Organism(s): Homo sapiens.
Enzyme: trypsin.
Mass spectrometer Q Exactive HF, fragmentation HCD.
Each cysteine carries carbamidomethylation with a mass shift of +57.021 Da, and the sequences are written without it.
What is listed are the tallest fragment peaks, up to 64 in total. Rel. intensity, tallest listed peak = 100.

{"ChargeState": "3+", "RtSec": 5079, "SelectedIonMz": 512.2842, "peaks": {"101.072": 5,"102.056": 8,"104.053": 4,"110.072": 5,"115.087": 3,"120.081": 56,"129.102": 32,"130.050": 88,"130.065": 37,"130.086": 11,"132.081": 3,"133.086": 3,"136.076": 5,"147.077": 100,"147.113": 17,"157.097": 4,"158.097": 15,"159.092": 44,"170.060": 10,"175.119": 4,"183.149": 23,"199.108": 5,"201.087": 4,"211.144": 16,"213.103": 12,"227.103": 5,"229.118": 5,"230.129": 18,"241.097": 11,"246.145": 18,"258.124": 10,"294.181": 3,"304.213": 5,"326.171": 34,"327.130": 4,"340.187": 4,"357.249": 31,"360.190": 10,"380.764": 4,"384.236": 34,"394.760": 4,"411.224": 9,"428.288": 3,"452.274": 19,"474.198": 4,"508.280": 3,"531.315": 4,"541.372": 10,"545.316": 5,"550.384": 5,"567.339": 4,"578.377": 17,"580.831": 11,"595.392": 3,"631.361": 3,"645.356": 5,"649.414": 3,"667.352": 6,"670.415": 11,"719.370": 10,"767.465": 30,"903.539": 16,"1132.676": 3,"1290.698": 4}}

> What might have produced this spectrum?
RKPPVPLDWAEVQ
Assignment confidence: very strong, 98%
Alternative assignments: -

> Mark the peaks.
101.07 = Imm-Q; 102.06 = Imm-E; 130.05 = y1-17; 147.08 = y1; 159.09 = Imm-W; 229.12 = y2-17; 246.15 = y2; 294.18 = int(PPV); 326.17 = int(PLD); 394.76 = b7^2; 452.27 = b8^2; 545.32 = b9^2; 550.38 = a5; 578.38 = b5; 580.83 = b10^2; 645.36 = b11^2; 903.54 = b8

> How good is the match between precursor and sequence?
The m/z should be 512.2841 in theory, so the error is +0.3 ppm.

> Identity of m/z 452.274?
The peak at m/z 452.274 comes from b8^2, that is, the first 8 residues (RKPPVPLD), charge 2+.

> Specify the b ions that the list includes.
b5, b7, b8, b9, b10 and b11.